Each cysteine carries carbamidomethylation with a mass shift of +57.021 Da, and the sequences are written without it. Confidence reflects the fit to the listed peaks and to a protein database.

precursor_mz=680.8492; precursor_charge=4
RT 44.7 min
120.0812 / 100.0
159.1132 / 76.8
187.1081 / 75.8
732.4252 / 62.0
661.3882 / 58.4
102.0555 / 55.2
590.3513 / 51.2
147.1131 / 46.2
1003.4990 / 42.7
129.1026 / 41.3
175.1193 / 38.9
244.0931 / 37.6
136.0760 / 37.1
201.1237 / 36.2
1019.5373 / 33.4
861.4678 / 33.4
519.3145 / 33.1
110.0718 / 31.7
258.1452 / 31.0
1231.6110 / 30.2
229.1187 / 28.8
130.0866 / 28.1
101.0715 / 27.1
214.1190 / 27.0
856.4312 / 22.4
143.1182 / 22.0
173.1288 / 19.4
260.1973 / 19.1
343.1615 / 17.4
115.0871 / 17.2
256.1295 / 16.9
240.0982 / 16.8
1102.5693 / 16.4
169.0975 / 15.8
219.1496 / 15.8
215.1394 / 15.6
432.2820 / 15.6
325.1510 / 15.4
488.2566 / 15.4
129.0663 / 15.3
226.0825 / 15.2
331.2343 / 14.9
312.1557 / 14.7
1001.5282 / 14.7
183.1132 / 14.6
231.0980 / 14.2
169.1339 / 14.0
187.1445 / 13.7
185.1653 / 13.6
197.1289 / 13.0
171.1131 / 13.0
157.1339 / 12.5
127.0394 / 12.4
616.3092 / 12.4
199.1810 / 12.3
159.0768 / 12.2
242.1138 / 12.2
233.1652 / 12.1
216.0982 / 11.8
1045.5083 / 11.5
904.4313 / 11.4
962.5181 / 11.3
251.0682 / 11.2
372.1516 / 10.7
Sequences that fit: {"VSSVFHQAFVEVNEQGTEAAASTAIK": "high, 99%"}
Mods: none
Molecular formula: C119H186N32O41
Precursor error: +8.2 ppm
Matched intensity: 74%
Cleavages seen: 16 of 25
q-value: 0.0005
Neutral mass: 2719.368 Da
Order not shown by the fragments: V1-S2, S3-A8, V12-Q15
Fragment matches: 120.0812 is imm(F), 159.1132 is a2, 187.1081 is b2, 732.4252 is y8, 661.3882 is y7, 102.0555 is imm(E), 590.3513 is y6, 147.1131 is y1, 1003.4990 is b9, 129.1026 is y1-H2O, 244.0931 is NE internal, 201.1237 is VE-CO internal, 1019.5373 is y11, 861.4678 is y9, 519.3145 is y5, 110.0718 is imm(H), 1231.6110 is b11, 229.1187 is VE internal, 130.0866 is y1-NH3, 101.0715 is imm(Q), 214.1190 is VN internal, 856.4312 is b8, 260.1973 is y2, 343.1615 is EVN internal, 256.1295 is b3-H2O, 1102.5693 is b10, 169.0975 is b2-H2O, 432.2820 is y4, 325.1510 is EVN-H2O internal, 226.0825 is NE-H2O internal, 331.2343 is y3, 1001.5282 is y11-H2O, 231.0980 is TE internal, 616.3092 is b11^2, 159.0768 is GT internal, 216.0982 is NE-CO internal, 962.5181 is y10, 372.1516 is NEQ internal

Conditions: Conditions of this sample: material: painting ground layer (canvas). The digesting enzyme was trypsin. For these measurements the instrument was Q Exactive HF and fragmentation was done by HCD.